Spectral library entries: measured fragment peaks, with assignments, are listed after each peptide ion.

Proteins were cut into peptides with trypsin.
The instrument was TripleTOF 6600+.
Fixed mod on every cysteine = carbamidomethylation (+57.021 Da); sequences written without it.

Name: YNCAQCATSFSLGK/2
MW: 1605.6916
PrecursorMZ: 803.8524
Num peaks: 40
136.0723 89 Imm-Y
186.1184 89
204.0717 89
204.1338 133 y2+
233.0930 89
278.1116 89 b2+
281.0520 89
346.1173 89 int. NCA
349.1473 89
357.0694 89
360.1375 89
373.1609 133
404.2434 220 y4+
418.1722 89
421.1259 89 b3-NH3+
438.1506 394 b3+
489.0420 89
509.1749 192 b4+
526.2218 89
529.2257 89
539.3280 89
551.3159 89 y5+
568.2705 89
618.8203 133
638.3522 267 y6+
665.2909 309 y12++
665.8041 133
734.0308 131
739.4052 131 y7+
794.8502 167 prec-H2O++
795.3278 131 prec-NH3++
810.4301 262 y8+
844.3906 89
868.3141 89 b7+
970.4678 999 y9+
1004.0255 131
1098.5151 569 y10+
1169.5577 530 y11+
1170.5811 220
1329.5763 307 y12+
Conf.: almost certain

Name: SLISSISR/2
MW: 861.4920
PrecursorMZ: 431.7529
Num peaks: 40
120.0778 49
129.0993 111
136.0756 135
173.1281 413 a2+
174.1282 74
185.1618 74
201.1218 478 b2+
242.1472 49
243.1430 69
314.2075 102 b3+
321.9216 49
331.6983 147 y6++
353.5544 123
375.2357 49 y3+
424.2454 23
462.2671 184 y4+
470.2573 62 b5-H2O+
480.2863 160
480.7812 62
488.9948 62
549.2983 768 y5+
597.2979 37
622.3595 245
644.3729 37 y6-H2O+
662.3826 999 y6+
700.3441 37
733.3803 49
750.4124 148
765.3817 25
773.8955 37
774.3805 25
846.4764 135
846.4814 37
998.4493 11
1093.5214 11
1127.5872 11
1150.6071 11
1273.6482 11
1368.6776 11
1370.6738 86
Conf.: almost certain

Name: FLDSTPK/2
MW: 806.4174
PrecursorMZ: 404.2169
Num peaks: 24
120.0808 441 Imm-F
229.1172 18 int. LD
233.1638 311 a2+
239.1514 18
244.1638 101 y2+
251.1193 18
261.1602 255 b2+
297.0789 27
345.2126 35 y3+
414.2609 18
432.2457 71 y4+
511.2515 27
530.2914 35
545.3458 27
545.5729 18
547.2727 999 y5+
561.6089 18
643.3143 18 b6-H2O+
660.3522 430 y6+
663.3505 18
677.3805 20
789.4256 141
807.4291 866 prec+
807.5281 28
Conf.: almost certain